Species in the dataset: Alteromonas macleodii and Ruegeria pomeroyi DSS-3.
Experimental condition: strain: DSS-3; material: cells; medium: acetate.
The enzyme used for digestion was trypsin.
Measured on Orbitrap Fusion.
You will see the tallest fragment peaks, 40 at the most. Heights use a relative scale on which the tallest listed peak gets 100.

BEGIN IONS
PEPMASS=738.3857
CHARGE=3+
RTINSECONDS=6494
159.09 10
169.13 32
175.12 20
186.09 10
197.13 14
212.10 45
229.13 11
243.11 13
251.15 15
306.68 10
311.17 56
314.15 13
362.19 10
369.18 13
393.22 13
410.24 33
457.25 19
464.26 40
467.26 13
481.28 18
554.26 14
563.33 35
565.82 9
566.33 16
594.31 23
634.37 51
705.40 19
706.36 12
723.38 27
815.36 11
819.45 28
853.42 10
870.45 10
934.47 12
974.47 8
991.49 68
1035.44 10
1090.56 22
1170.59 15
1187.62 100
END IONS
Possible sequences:
#1 GVPNVVANQFPVGDNAAVAFAR (confident, 99%)
Molecular formula: C99H153N29O29
Monoisotopic mass: 2212.1389 Da
From protein: Uncharacterized protein (SPOA0123, Q5LLA3)
Location: 904-925
Organism: Ruegeria pomeroyi
Observed mass: 2212.135 Da
Peak assignments:
m/z 1187.62: y12
m/z 991.49: y10
m/z 311.17: internal-VPN
m/z 634.37: y6
m/z 212.10: internal-PN
m/z 464.26: y4
m/z 563.33: y5
m/z 410.24: internal-VPNV
m/z 169.13: internal-VP-CO
m/z 819.45: y8
m/z 594.31: y12++
m/z 1090.56: y11
m/z 175.12: y1
m/z 705.40: y7
m/z 481.28: internal-PNVVA
m/z 566.33: b6
m/z 1170.59: y12-NH3
m/z 197.13: internal-VP
m/z 554.26: internal-PVGDNA
m/z 393.22: y3
m/z 369.18: internal-PVGD
m/z 243.11: internal-NQ
m/z 314.15: internal-ANQ
m/z 467.26: b5
m/z 934.47: y9
m/z 229.13: y2-NH3
m/z 186.09: internal-AN
m/z 974.47: y10-NH3